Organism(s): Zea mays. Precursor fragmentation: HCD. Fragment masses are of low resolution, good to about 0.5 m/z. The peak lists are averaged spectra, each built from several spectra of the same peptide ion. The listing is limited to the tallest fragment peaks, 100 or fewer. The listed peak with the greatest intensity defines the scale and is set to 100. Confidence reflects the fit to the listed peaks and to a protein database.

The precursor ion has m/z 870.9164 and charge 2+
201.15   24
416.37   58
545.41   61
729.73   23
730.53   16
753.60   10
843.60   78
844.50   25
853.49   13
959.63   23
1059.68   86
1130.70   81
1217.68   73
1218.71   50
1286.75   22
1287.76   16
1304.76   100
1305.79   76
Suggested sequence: MSAM[Oxidation]SSATDNAIELRK
Match probability: 0.80
Not ruled out: M[Oxidation]SAMSSATDNAIELRK [0.20]
Localization is not certain.
Protein: ATP synthase subunit gamma, chloroplastic (P0C1M0); Protein positions: 314-329
Annotated peaks, assuming the first:
201.15 b2-18
416.37 y3
545.41 y4
729.73 y6
843.60 y7
844.50 y7 iso1
1059.68 y9
1130.70 y10
1217.68 y11
1218.71 y11 iso1
1286.75 y12-18
1304.76 y12
1305.79 y12 iso1